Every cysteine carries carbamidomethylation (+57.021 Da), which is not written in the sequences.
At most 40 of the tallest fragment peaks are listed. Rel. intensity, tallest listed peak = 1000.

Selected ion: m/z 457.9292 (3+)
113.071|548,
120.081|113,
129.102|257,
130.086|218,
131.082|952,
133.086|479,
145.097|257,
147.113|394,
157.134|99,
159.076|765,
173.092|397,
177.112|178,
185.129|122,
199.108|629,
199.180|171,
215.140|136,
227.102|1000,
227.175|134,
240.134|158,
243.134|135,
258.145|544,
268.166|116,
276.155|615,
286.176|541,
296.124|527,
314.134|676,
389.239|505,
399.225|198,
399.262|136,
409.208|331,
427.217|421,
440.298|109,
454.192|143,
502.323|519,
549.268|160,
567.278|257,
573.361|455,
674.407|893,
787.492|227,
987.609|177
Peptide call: GTPESIITALIEK
Chance of being right: 99%
Mods: none
Precursor error: +0.1 ppm
Matched intensity: 85%
Backbone bonds with an ion: 9 of 12
Marked peaks: 129.102 y1-H2O, 130.086 y1-NH3, 131.082 a2, 145.097 internal TA-CO, 147.113 y1, 157.134 internal AL-CO, 159.076 b2, 173.092 internal TA, 185.129 internal AL, 199.108 internal TP, 199.180 internal II-CO, 215.140 internal IT, 227.102 internal PE, 227.175 internal II, 243.134 internal IE, 258.145 y2-H2O, 268.166 internal ITA-H2O, 276.155 y2, 286.176 internal ITA, 296.124 internal PES-H2O, 314.134 internal PES, 389.239 y3, 399.262 internal IITA, 427.217 internal PESI, 454.192 b5-H2O, 502.323 y4, 567.278 b6-H2O, 573.361 y5, 674.407 y6, 787.492 y7, 987.609 y9

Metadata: The protein sample was treated with trypsin for digestion. Spectra were acquired by HCD fragmentation; the instrument was Q Exactive HF.